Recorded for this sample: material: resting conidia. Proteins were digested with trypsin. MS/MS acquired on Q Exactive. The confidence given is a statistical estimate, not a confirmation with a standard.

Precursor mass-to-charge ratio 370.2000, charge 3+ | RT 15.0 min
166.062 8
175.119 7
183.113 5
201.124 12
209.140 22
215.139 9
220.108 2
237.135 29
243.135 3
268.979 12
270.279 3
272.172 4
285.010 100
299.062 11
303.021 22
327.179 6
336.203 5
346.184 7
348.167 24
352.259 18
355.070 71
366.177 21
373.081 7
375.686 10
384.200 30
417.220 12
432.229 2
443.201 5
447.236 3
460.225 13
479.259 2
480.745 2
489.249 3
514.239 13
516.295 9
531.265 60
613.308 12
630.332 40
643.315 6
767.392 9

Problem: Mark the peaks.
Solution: y3 at 346.184 | y4 at 460.225 | y5 at 531.265 | y6 at 630.332 | y7 at 767.392 | y7++ at 384.200 | b2 at 243.135 | b4 at 479.259 | y4-NH3 at 443.201 | y5-NH3 at 514.239 | y6-NH3 at 613.308 | y7-NH3++ at 375.686 | y9-H2O++ at 489.249 | a2 at 215.139 | internal VHV at 336.203 | internal EVH-H2O at 348.167 | internal EVH at 366.177

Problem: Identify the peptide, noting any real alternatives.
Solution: IEVHVANGRN, secure, 99%